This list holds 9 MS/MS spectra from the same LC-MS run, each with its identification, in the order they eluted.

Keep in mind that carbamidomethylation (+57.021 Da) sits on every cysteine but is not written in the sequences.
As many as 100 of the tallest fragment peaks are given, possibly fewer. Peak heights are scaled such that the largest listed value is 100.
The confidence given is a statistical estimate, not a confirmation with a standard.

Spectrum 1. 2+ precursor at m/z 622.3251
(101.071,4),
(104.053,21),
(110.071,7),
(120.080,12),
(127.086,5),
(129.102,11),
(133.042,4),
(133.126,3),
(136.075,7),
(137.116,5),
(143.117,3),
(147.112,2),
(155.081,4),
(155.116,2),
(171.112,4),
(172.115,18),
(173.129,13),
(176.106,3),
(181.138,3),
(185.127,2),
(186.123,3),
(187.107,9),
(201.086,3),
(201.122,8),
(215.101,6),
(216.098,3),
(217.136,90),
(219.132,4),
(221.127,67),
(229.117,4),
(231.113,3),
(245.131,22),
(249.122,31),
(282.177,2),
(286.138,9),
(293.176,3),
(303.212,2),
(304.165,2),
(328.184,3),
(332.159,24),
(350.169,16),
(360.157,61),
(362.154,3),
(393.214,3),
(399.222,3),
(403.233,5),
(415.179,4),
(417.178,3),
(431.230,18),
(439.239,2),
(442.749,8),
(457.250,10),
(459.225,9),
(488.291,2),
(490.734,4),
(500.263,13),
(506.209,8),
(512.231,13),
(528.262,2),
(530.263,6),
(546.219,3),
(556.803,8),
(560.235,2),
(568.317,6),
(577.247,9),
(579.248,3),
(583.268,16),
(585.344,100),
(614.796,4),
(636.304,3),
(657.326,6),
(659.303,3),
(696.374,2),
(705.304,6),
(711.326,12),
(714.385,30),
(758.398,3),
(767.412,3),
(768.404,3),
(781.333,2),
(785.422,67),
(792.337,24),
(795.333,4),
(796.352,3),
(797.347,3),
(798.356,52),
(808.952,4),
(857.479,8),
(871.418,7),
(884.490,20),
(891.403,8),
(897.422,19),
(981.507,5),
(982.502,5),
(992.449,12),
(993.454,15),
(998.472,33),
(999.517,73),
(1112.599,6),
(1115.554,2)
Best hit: MIDVAEPGQRK
Probability: 99%
PTMs: none; Mass error: -2.7 ppm; Matched intensity: 57%
Fragment assignments: 101.071 Imm-Q, 104.053 Imm-M, 127.086 int PG-CO, 129.102 y1-H2O, 143.117 int VA-CO, 147.112 y1, 155.081 int PG, 171.112 int VA, 187.107 int DV-CO, 201.086 int AE, 201.122 int ID-CO, 215.101 int DV, 217.136 a2, 229.117 int ID, 245.131 b2, 286.138 int DVA, 293.176 y5^2, 303.212 y2, 328.184 int IDV, 332.159 a3, 360.157 b3, 393.214 y7^2, 399.222 int IDVA, 415.179 int DVAE, 431.230 a4, 439.239 int PGQR, 442.749 y8^2, 459.225 b4, 488.291 y4, 500.263 y9^2, 530.263 b5, 556.803 y10^2, 568.317 y5-NH3, 585.344 y5, 659.303 b6, 696.374 y6-H2O, 714.385 y6, 767.412 y7-H2O, 785.422 y7, 884.490 y8, 981.507 y9-H2O, 982.502 y9-H2O+i, 999.517 y9, 1112.599 y10
Apparently also in the isolation window: TFTVSQAGNCR [z=2] - 249.122 b2, 350.169 b3, 506.209 y4, 577.247 y5, 705.304 y6, 792.337 y7, 891.403 y8, 992.449 y9

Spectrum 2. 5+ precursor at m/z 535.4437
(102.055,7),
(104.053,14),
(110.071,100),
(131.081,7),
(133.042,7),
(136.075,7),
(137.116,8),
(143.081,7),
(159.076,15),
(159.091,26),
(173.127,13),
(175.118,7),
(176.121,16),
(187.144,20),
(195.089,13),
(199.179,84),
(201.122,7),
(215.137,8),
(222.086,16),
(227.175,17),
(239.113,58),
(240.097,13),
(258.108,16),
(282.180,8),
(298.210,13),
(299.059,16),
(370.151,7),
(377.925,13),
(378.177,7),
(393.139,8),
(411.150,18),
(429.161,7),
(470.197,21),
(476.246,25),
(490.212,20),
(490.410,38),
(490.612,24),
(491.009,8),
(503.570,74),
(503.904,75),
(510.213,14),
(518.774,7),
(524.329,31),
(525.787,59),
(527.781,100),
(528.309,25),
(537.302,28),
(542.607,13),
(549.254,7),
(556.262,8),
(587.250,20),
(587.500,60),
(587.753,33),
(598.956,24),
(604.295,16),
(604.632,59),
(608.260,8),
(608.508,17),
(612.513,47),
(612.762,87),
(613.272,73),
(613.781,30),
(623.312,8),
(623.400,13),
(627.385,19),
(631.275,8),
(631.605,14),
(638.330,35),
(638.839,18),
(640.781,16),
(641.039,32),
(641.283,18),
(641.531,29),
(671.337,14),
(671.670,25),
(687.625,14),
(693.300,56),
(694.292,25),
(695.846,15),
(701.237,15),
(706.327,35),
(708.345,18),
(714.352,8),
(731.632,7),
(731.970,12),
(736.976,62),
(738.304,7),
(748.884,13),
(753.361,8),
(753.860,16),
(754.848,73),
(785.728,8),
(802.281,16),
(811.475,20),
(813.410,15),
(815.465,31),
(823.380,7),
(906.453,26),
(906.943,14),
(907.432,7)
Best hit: LITHMGEMDHPWNCPHGRPTMR
Probability: 90%
PTMs: only the fixed ones; Mass error: -6.0 ppm; Matched intensity: 33%
Fragment assignments: 102.055 Imm-E, 104.053 Imm-M, 110.071 Imm-H, 133.042 Imm-C(cam), 159.091 Imm-W, 175.118 y1, 199.179 a2, 227.175 b2, 370.151 int THM, 476.246 y8^2, 490.212 y20^5, 490.410 y20^5+i, 490.612 y20^5+2i, 503.570 y12^3, 503.904 y12^3+i, 549.254 y13^3, 556.262 y9^2, 631.275 y15^3, 631.605 y15^3+i, 693.300 y17^3, 706.327 y11^2, 736.976 y18^3, 754.848 y12^2, 823.380 y13^2

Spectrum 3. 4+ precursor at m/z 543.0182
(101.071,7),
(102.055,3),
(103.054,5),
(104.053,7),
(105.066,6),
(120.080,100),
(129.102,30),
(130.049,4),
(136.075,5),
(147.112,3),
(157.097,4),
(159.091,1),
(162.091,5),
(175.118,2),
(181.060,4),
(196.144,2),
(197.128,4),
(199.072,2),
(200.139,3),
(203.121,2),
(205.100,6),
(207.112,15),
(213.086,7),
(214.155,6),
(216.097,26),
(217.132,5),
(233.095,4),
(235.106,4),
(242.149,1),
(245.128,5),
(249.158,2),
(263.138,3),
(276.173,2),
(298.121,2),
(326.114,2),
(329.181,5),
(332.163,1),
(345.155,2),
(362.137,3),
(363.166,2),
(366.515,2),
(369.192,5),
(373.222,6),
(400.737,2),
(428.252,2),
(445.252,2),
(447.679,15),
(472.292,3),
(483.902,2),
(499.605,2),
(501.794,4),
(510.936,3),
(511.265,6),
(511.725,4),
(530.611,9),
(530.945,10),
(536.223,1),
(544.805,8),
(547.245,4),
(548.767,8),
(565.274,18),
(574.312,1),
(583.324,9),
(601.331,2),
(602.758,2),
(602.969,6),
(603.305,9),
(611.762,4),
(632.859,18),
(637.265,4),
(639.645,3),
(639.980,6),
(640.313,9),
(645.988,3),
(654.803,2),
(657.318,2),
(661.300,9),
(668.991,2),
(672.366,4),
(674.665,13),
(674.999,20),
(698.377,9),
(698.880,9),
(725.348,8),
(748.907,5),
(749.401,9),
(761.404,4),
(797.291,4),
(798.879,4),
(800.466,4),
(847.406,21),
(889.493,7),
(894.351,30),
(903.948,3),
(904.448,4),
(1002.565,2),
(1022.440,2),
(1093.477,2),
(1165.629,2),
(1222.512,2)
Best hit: FSQLPFKVEAKPCTSNCR
Probability: 99%
PTMs: only the fixed ones; Mass error: -3.2 ppm; Matched intensity: 58%
Fragment assignments: 101.071 Imm-Q, 102.055 Imm-E, 120.080 Imm-F, 175.118 y1, 200.139 int AK, 207.112 a2, 214.155 int QL-CO, 216.097 int SQ, 217.132 int PF-CO, 235.106 b2, 242.149 int QL, 245.128 int PF, 329.181 int SQL, 345.155 b3-H2O, 363.166 b3, 373.222 int PFK, 447.679 y7^2, 472.292 int PFKV, 483.902 y12^3, 511.725 y8^2, 536.223 y4, 547.245 y9^2, 565.274 y14^3, 574.312 b10^2, 601.331 int PFKVE, 602.758 y10-H2O^2, 602.969 y15^3, 603.305 y15^3+i, 611.762 y10^2, 637.265 y5, 661.300 y11^2, 672.366 int PFKVEA, 674.665 y17^3, 674.999 y17^3+i, 725.348 y12^2, 797.291 y6, 798.879 y13^2, 847.406 y14^2, 894.351 y7, 903.948 y15^2, 904.448 y15^2+i, 1022.440 y8, 1093.477 y9, 1222.512 y10

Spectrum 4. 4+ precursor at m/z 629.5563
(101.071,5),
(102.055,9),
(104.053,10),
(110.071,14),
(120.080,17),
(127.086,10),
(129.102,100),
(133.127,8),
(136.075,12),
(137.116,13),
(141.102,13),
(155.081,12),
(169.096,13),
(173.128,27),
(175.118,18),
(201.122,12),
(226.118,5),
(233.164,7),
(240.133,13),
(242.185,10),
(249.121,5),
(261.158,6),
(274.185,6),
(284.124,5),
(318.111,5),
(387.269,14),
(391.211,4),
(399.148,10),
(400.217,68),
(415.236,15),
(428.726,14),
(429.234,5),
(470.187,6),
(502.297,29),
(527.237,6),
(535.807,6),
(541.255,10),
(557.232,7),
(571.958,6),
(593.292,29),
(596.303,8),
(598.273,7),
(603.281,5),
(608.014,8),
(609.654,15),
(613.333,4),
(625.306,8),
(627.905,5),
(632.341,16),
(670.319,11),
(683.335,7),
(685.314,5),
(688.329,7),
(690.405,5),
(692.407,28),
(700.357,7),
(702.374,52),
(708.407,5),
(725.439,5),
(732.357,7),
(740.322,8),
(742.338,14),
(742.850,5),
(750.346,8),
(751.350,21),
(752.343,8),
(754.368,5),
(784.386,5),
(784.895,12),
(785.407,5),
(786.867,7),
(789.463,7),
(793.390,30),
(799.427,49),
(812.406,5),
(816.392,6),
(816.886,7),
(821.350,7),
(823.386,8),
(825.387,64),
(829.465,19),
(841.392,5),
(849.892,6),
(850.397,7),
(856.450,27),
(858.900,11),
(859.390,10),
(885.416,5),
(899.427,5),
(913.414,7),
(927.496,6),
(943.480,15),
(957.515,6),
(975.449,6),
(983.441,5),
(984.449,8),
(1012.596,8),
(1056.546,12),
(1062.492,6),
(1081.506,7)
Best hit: EKEGMLMGVKPGEDASGPAEDLVR
Probability: 90%
PTMs: none; Mass error: -5.3 ppm; Matched intensity: 37%
Fragment assignments: 102.055 a1, 104.053 Imm-M, 175.118 y1, 226.118 int GPA, 240.133 b2-H2O, 274.185 y2, 284.124 int PGE, 318.111 int EGM, 387.269 y3, 391.211 y7-H2O^2, 399.148 int PGED, 400.217 y7^2, 428.726 y8^2, 470.187 int PGEDA, 502.297 y4, 557.232 b5-H2O, 613.333 y5-H2O, 625.306 precursor-NH3^4, 670.319 b6-H2O, 688.329 b6, 702.374 y6, 742.338 b14-H2O^2, 751.350 b14^2, 786.867 b15^2, 799.427 y7, 849.892 b17-H2O^2, 850.397 b17-H2O^2+i, 856.450 y8, 858.900 b17^2, 943.480 y9, 975.449 b9

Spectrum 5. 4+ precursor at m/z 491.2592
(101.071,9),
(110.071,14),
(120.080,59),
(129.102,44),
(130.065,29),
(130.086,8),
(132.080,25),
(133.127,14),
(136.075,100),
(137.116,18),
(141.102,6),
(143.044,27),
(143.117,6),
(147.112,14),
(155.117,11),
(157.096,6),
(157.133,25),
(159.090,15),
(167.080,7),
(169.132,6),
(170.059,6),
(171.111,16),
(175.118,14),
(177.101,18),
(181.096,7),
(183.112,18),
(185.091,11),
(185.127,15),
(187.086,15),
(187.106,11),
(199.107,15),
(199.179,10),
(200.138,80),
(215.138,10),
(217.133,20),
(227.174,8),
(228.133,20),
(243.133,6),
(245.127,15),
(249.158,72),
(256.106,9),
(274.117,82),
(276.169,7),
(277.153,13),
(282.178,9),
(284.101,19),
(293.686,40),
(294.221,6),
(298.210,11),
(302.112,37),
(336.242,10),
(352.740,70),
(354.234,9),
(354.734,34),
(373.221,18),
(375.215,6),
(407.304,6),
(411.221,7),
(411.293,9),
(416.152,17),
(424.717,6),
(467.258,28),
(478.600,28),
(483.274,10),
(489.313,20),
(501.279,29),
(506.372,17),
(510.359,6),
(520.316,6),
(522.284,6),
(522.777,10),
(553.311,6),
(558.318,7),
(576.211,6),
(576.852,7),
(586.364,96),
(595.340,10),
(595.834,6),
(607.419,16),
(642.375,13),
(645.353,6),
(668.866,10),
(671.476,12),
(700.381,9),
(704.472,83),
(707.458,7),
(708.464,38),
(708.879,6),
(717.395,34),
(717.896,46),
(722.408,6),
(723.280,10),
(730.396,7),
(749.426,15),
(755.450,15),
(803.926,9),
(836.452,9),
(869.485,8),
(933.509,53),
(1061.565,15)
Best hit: DWNIPFKQPSYPSVKR
Probability: 99%
PTMs: none; Mass error: -4.2 ppm; Matched intensity: 42%
Fragment assignments: 101.071 Imm-Q, 120.080 Imm-F, 136.075 Imm-Y, 159.090 Imm-W, 175.118 y1, 274.117 a2, 284.101 b2-H2O, 293.686 y5^2, 302.112 b2, 373.221 int PFK, 375.215 y6^2, 416.152 b3, 467.258 y8^2, 478.600 y12^3, 489.313 y4, 501.279 int PFKQ, 522.284 y9-H2O^2, 522.777 y9-NH3^2, 586.364 y5, 595.340 y10^2, 668.866 y11^2, 708.879 y12-NH3^2, 717.395 y12^2, 717.896 y12^2+i, 749.426 y6, 836.452 y7, 933.509 y8, 1061.565 y9

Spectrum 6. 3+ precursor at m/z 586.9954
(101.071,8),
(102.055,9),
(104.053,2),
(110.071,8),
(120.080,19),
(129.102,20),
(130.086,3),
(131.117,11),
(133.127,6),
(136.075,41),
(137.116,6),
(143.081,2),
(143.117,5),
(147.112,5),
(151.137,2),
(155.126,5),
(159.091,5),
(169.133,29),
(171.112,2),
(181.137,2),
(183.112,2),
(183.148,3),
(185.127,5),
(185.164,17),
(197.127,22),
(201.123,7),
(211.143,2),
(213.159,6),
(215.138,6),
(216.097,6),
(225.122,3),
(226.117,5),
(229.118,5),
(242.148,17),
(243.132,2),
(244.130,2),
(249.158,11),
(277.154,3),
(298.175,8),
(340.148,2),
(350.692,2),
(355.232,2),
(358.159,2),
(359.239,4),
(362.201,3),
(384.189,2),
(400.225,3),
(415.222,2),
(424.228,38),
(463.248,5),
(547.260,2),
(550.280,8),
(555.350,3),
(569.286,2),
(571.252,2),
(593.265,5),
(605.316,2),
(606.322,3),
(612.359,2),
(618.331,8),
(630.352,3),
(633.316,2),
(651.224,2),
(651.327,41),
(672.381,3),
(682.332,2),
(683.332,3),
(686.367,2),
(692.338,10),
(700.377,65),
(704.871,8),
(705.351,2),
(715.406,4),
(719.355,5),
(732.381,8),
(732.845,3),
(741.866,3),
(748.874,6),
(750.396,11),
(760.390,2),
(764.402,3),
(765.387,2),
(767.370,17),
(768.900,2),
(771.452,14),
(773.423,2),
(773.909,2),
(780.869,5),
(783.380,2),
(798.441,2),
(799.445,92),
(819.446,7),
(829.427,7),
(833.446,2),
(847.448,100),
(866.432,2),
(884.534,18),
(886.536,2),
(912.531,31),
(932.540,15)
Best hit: IRMGLEVIPVTSTTNK
Probability: 99%
PTMs: none; Mass error: -3.7 ppm; Matched intensity: 65%
Fragment assignments: 102.055 Imm-E, 104.053 Imm-M, 129.102 y1-H2O, 130.086 y1-NH3, 143.117 int GL-CO, 147.112 y1, 169.133 int PV-CO, 171.112 int GL, 183.112 int VT-H2O, 183.148 int IP-CO, 185.164 int VI-CO, 197.127 int PV, 201.123 int VT, 211.143 int IP, 213.159 int VI, 215.138 int LE-CO, 216.097 int TN, 225.122 int LE-H2O, 229.118 int EV, 243.132 int LE, 244.130 y2-NH3, 298.175 int PVT, 350.692 b6^2, 362.201 y3, 400.225 b7^2, 415.222 y8-H2O^2, 424.228 y8^2, 463.248 y4, 550.280 y5, 633.316 y6-H2O, 651.327 y6, 672.381 a6, 700.377 b6, 732.381 y7-H2O, 750.396 y7, 771.452 a7, 799.445 b7, 847.448 y8, 884.534 a8, 912.531 b8

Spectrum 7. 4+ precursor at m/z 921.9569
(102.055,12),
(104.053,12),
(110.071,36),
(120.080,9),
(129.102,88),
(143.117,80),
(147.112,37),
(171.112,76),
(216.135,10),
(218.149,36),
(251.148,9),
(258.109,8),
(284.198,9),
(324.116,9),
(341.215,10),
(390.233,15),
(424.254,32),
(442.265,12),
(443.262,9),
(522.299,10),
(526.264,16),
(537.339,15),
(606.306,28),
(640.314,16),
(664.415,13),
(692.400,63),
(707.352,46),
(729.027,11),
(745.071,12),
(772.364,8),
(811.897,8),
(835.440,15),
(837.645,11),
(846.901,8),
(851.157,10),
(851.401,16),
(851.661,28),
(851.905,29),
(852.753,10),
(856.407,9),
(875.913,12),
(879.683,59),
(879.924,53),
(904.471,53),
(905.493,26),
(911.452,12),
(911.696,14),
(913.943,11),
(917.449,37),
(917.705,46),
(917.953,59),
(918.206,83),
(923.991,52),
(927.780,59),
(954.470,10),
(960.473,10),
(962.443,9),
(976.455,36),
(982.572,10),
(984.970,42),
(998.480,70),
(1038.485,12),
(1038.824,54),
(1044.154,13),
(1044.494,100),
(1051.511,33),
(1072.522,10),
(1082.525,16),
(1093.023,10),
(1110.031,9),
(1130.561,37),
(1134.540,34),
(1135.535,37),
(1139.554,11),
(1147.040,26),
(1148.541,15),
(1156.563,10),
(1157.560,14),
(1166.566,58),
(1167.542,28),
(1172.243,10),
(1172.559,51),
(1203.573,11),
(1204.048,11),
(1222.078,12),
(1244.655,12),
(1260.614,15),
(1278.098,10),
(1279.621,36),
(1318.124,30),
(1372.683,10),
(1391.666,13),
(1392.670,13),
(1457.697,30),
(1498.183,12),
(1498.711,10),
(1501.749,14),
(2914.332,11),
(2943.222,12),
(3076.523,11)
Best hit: AVLGTIHPDPEIEESKQETSMILDSEKTSETAAK
Probability: 99%
PTMs: none; Mass error: -2.8 ppm; Matched intensity: 61%
Fragment assignments: 102.055 Imm-E, 104.053 Imm-M, 110.071 Imm-H, 129.102 y1-H2O, 143.117 a2, 147.112 y1, 171.112 b2, 218.149 y2, 251.148 int IH, 258.109 int QE, 284.198 b3, 341.215 b4, 390.233 y4, 424.254 b5-H2O, 442.265 b5, 526.264 y10^2, 537.339 b6-H2O, 606.306 y6, 640.314 y12^2, 664.415 a7, 692.400 b7, 707.352 y7, 835.440 y8, 851.157 y31^4, 851.401 y31^4+i, 856.407 y16^2, 904.471 b9, 917.449 precursor-H2O^4, 917.705 precursor-NH3^4, 917.953 precursor-NH3^4+i, 918.206 precursor-NH3^4+2i, 927.780 y25^3, 976.455 y18-NH3^2, 984.970 y18^2, 998.480 y27^3, 1044.154 y28^3, 1051.511 y10, 1072.522 b20-H2O^2, 1130.561 b11, 1134.540 y31^3, 1147.040 b21^2, 1148.541 y11-H2O, 1156.563 b32^3, 1166.566 y11, 1172.243 y32^3, 1203.573 b22^2, 1278.098 y23^2, 1279.621 y12, 1372.683 b13, 1501.749 b14

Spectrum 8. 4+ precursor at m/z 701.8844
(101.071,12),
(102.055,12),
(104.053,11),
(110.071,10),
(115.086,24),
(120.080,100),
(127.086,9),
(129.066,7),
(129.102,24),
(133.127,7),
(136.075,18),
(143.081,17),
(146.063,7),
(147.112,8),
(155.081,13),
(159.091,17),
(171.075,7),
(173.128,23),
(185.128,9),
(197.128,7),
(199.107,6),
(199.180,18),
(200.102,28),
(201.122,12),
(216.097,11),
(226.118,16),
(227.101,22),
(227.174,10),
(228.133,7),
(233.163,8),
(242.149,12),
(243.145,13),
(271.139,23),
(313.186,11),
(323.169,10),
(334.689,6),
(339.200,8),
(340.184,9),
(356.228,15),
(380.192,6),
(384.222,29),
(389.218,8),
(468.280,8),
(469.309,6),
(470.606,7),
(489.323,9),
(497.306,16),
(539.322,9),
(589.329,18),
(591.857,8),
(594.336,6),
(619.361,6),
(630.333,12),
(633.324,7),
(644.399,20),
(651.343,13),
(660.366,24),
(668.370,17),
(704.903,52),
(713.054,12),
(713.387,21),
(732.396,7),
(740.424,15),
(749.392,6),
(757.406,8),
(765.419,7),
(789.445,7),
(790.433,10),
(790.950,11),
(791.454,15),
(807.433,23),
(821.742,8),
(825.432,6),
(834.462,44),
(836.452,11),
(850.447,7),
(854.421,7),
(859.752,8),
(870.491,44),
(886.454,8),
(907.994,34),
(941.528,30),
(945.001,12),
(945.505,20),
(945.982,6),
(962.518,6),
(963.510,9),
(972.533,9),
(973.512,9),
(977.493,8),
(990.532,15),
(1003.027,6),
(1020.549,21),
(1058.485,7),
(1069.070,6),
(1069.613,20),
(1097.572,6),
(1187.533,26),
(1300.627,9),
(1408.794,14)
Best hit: AAGALLNGPPQFSTAPEIKAPEPLSSLK
Probability: 99%
PTMs: none; Mass error: -1.2 ppm; Matched intensity: 68%
Fragment assignments: 101.071 Imm-Q, 102.055 Imm-E, 115.086 a2, 120.080 Imm-F, 127.086 int GP-CO, 129.066 int AG, 129.102 y1-H2O, 143.081 b2, 147.112 y1, 155.081 int GP, 173.128 int LS-CO, 185.128 int AL, 199.107 int PE-CO, 199.180 int LL-CO, 200.102 b3, 201.122 int LS, 226.118 int PQ, 227.101 int PE, 227.174 int LL, 228.133 int LN, 242.149 int GAL, 243.145 a4, 271.139 b4, 313.186 int AGAL, 323.169 int PPQ, 340.184 int PEI, 356.228 a5, 380.192 int GPPQ, 384.222 b5, 468.280 int PEIK, 469.309 a6, 497.306 b6, 591.857 y11^2, 644.399 y6, 651.343 b8-NH3, 668.370 b8, 704.903 y13^2, 713.054 y20^3, 713.387 y20^3+i, 740.424 y14^2, 765.419 b9, 790.950 y15^2, 791.454 y15^2+i, 834.462 y16^2, 870.491 y8, 907.994 y17^2, 941.528 y9, 963.510 y18-NH3^2, 973.512 b11-NH3, 990.532 b11, 1020.549 y19^2, 1069.070 y20^2, 1069.613 y10, 1408.794 y13

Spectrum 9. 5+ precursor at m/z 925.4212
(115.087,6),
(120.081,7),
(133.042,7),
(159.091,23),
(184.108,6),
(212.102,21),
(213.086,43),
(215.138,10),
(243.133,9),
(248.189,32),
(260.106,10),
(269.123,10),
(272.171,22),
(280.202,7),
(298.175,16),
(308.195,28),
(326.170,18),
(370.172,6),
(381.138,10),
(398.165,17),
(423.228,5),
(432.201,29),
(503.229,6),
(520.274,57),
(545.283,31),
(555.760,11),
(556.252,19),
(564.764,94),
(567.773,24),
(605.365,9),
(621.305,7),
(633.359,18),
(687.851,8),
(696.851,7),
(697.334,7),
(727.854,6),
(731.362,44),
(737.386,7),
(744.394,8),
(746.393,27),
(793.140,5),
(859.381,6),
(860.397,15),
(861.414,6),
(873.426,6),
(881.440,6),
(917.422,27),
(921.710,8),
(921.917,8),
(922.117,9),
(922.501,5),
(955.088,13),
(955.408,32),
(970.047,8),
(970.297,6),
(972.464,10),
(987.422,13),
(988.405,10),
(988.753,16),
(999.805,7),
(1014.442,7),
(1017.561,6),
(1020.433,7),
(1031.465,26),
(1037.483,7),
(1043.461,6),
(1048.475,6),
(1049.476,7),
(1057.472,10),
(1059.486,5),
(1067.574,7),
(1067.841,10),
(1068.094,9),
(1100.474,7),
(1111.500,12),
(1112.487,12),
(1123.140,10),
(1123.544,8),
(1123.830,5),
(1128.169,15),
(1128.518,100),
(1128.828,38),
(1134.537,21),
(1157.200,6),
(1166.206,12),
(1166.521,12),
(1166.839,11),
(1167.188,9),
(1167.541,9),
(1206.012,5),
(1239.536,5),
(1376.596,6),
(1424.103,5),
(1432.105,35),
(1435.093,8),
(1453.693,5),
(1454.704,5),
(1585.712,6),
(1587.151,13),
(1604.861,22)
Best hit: VCKDGGELLCCDACISSYHIHCLNPPLPDIPNGEWLCPR
Probability: 90%
PTMs: only the fixed ones; Mass error: -0.8 ppm; Matched intensity: 59%
Fragment assignments: 133.042 Imm-C(cam), 159.091 Imm-W, 184.108 int NP-CO, 212.102 int NP, 213.086 int PD, 215.138 int EL-CO, 243.133 int EL, 260.106 b2, 269.123 int PNG, 272.171 y2, 308.195 int PPL, 326.170 int LPD, 398.165 int PNGE, 432.201 y3, 503.229 b4, 520.274 int PPLPD, 545.283 y4, 555.760 y9-H2O^2, 556.252 y9-NH3^2, 564.764 y9^2, 621.305 y10^2, 633.359 int PPLPDI, 731.362 y5, 859.381 b8, 860.397 y6, 917.422 y7, 955.088 b24^3, 972.464 b9, 987.422 b25^3, 1014.442 y8-NH3, 1031.465 y8, 1057.472 b27^3, 1111.500 y9-NH3, 1128.169 b29^3, 1128.518 y9, 1134.537 y19-NH3^2, 1432.105 b24^2, 1453.693 y12, 1454.704 y12+i, 1585.712 b27^2

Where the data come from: Organism: Homo sapiens. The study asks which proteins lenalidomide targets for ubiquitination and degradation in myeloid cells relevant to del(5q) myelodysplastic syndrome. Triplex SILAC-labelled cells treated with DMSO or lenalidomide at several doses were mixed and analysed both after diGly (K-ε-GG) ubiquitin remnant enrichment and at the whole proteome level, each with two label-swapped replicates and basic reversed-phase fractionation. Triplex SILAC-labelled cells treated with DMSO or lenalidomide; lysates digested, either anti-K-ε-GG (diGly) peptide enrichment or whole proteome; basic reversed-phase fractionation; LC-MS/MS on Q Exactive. Conditions of this sample: extract: whole proteome; method: triplex SILAC (light/medium/heavy), basic reversed-phase fractionation, Q Exactive; silac mix: light lenalidomide 1 uM, medium lenalidomide 10 uM, heavy DMSO; fraction: 19. Protein cleavage by trypsin. Note that fragmentation was by HCD.